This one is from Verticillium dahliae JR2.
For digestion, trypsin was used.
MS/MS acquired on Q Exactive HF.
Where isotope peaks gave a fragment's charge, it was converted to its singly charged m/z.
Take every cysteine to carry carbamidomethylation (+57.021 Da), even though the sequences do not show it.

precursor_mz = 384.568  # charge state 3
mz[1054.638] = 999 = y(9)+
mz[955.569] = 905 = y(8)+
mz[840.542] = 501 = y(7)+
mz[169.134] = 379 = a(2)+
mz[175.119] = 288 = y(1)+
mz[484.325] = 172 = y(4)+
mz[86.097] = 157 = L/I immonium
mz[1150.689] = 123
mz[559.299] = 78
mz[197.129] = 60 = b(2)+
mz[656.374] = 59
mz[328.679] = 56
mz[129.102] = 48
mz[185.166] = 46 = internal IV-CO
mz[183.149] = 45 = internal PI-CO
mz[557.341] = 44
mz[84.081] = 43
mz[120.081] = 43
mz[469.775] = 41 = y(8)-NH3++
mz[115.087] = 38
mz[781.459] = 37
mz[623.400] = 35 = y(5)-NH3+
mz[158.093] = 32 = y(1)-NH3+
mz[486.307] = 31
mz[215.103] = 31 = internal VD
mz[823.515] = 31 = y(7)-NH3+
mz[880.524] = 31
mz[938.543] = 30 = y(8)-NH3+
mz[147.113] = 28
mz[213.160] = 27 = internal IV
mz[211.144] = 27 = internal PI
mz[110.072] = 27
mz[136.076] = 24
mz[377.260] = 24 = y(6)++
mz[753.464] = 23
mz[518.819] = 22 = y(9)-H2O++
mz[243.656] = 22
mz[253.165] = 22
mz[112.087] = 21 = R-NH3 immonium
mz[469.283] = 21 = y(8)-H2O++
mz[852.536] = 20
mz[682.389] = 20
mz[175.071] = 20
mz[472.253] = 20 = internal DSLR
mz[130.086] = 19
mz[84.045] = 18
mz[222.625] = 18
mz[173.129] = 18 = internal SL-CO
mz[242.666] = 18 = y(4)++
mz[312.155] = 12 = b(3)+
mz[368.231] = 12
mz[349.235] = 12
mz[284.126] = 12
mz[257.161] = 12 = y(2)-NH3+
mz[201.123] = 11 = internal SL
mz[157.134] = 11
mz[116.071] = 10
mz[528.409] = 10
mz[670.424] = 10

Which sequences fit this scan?
PVDSLRPIVR
Estimated confidence: confident, 99%
Next best: n/a

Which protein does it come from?
60S ribosomal protein L13 (BJF96_g9689, A0A2J8E699), residues 50 to 59.

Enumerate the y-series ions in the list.
y1, y4, y6, y7, y8 and y9.